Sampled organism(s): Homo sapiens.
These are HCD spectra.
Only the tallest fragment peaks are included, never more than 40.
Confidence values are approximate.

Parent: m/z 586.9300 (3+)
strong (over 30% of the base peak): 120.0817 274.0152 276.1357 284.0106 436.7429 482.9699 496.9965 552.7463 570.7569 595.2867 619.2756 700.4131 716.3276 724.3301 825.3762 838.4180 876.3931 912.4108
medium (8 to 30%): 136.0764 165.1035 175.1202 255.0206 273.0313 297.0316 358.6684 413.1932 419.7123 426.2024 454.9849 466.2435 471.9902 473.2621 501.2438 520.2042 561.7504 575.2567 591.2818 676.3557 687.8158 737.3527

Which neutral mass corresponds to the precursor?
Multiplying (m/z − 1.00728) by 3 gives a neutral mass of 1757.768 Da.

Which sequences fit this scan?
FQEDVPMSTEEQYR
P(correct): 0.99
Runners-up: -

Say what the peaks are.
120.08 imm. F; 136.08 imm. Y; 175.12 y_1; 276.14 b_2; 413.19 y_6²⁺; 466.24 y_3; 520.20 b_4; 561.75 y_9-H2O²⁺; 570.76 y_9²⁺; 591.28 a_5; 595.29 y_4; 619.28 b_5; 716.33 b_6; 724.33 y_5; 825.38 y_6; 912.41 y_7

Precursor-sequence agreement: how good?
The error is +6.5 ppm, given a calculated m/z of 586.9262.

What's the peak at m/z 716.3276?
m/z 716.3276 is assigned as b_6, that is, the first 6 residues (FQEDVP), charge 1+.

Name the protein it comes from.
EF-hand domain-containing protein 1 (EFHC1, Q5JVL4), residues 103 to 116.

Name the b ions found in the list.
b2, b4, b5 and b6.